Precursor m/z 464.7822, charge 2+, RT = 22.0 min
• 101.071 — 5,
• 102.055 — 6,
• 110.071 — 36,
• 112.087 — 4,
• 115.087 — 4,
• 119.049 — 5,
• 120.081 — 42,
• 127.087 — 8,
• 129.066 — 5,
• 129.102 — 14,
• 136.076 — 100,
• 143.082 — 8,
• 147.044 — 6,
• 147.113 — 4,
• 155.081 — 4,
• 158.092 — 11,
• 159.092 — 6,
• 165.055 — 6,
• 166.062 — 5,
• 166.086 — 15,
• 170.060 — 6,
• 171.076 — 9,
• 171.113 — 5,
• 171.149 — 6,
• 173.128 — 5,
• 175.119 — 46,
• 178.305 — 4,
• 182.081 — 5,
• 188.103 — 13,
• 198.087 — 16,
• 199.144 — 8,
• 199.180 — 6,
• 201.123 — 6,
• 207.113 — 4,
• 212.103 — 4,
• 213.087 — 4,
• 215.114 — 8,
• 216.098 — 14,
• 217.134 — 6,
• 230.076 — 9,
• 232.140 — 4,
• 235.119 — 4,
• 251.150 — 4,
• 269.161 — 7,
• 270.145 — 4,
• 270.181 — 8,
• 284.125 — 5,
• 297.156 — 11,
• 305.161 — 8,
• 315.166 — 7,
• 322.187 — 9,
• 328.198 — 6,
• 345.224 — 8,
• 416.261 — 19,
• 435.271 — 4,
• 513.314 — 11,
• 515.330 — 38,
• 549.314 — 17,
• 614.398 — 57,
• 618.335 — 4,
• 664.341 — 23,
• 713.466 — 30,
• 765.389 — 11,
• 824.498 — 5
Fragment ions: 112.087 (immonium R-17), 158.092 (y1-17), 175.119 (y1), 188.103 (a2), 198.087 (b2-18), 215.114 (y2-17), 216.098 (b2), 232.140 (y2), 270.181 (VVA internal), 297.156 (b3-18), 315.166 (b3), 328.198 (y3-17), 345.224 (y3), 416.261 (y4), 515.330 (y5), 614.398 (y6), 713.466 (y7)
Peptide matches:
1. NTVVVAIGR (0.99)
Mods: none; Calculated mass: 927.5502 Da; Error: -0.3 ppm; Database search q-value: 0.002; Taxon: Scylla paramamosain; Observed mass: 927.550 Da; Cleavage: one end was not made by the enzyme; Residues whose order the peaks leave open: N1-T2

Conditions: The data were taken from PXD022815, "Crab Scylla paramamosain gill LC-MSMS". Organism(s): Scylla paramamosain. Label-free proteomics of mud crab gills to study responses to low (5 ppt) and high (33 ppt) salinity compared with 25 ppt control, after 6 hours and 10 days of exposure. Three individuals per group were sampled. The protein sample was treated with trypsin for digestion. Setup: Orbitrap Fusion Lumos, HCD.